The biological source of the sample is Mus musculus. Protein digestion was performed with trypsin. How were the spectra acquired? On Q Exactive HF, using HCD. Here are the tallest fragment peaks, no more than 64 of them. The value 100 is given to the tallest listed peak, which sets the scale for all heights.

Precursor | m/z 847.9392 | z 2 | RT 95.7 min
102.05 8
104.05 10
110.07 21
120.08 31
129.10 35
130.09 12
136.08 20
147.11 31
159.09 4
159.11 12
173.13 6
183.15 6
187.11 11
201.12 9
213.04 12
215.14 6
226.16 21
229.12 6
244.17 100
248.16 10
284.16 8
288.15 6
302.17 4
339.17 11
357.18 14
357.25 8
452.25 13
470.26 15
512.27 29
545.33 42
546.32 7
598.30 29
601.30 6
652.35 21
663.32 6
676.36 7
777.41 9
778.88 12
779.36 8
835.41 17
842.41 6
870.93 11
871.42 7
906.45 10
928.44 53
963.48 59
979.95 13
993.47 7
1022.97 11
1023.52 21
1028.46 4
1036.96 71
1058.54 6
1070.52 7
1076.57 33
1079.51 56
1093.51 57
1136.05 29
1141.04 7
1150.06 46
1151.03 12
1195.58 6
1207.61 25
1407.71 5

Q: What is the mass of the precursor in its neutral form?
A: (m/z − 1.00728) × 2 = 1693.864 Da.

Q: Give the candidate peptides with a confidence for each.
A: SVTSLMLGETMPSITK (99%)

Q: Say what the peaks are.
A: 102.05: imm E, 104.05: imm M, 129.10: y1-H2O, 130.09: y1-NH3, 147.11: y1, 159.11: a2, 187.11: b2, 248.16: y2, 284.16: int. TSL-H2O, 288.15: b3, 302.17: int. TSL, 357.18: b4-H2O, 470.26: b5-H2O, 545.33: y5, 601.30: b6-H2O, 676.36: y6, 777.41: y7, 906.45: y8, 963.48: y9, 1058.54: y10-H2O, 1076.57: y10, 1207.61: y11, 1407.71: y13